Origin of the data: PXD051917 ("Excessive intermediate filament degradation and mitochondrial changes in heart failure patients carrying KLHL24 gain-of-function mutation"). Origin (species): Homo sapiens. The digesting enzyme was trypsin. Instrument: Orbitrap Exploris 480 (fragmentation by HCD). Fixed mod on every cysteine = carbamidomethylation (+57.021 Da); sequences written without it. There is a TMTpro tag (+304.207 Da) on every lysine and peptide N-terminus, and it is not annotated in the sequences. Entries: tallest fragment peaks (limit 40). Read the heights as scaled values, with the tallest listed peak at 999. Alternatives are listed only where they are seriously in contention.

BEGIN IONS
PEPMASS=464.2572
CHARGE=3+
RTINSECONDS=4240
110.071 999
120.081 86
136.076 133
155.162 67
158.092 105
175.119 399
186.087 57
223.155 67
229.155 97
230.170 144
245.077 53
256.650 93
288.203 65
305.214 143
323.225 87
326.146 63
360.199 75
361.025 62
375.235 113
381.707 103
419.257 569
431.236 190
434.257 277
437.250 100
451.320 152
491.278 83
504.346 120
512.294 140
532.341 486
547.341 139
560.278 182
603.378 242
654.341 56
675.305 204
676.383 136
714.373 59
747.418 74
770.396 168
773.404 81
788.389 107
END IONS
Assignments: 158.092 [y1-NH3], 175.119 [y1], 186.087 [internal GQ], 245.077 [internal DE], 305.214 [whole tag], 360.199 [y3], 419.257 [b1], 431.236 [y4], 504.346 [a2], 532.341 [b2], 560.278 [y5], 603.378 [b3], 675.305 [y6], 788.389 [y7]
Shortlist:
1. NLALDEAGQR, probability 99%
PTMs: only the fixed ones
Chemical formula: C52[13C]7H100N16[15N]2O20
Calculated monoisotopic mass: 1389.7537 Da
Share of listed intensity explained: 45%
Protein match: Plasma membrane ascorbate-dependent reductase CYBRD1 (CYBRD1, Q53TN4)
Residues: 274-283
Taxon: Homo sapiens